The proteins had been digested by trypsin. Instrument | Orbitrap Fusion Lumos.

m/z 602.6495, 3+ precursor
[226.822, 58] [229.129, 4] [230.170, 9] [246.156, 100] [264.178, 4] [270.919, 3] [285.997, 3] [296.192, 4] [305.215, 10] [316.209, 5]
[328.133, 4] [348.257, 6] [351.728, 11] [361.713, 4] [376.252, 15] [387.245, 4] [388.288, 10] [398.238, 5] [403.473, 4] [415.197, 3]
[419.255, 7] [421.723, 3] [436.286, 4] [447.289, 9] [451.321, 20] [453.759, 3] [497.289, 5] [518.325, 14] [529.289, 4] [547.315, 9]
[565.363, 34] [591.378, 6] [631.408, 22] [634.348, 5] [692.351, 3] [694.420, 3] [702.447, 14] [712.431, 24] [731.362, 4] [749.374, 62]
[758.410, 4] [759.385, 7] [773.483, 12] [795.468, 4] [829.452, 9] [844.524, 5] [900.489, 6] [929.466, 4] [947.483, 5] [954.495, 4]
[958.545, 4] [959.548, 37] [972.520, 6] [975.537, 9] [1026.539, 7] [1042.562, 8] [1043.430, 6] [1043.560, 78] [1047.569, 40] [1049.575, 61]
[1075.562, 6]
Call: (tmtpro)-NQSDPTM(ox)FNK(tmtpro)
Conf.: 99%
PTMs: a TMTpro tag on the N-terminus, oxidation on M7 and a TMTpro tag on K10
Chemical formula: C65[13C]14H126N16[15N]4O25S
Precursor error: -0.4 ppm
Share of listed intensity explained: 24%
Cleavages seen: 8 of 9
Neutral mass: 1804.927 Da
Fragment matches:
y1	451.321
y2	565.363
y3	712.431
y6++	529.289
b1	419.255
b2	547.315
b3	634.348
b4	749.374
b6	947.483
y3-H2O	694.420
y4-CH4SO	795.468
y4-NH3++	421.723
y6-CH4SO++	497.289
b4-H2O	731.362
b6-H2O	929.466
whole tag	305.215
Further peaks fit a co-eluting peptide: (tmtpro)-AAALAAADAR/2 at m/z 602.85, with y2 246.156, b2 447.289, b3 518.325, b4 631.408, b5 702.447, b6 773.483, y9 829.452, b7 844.524, b8 959.548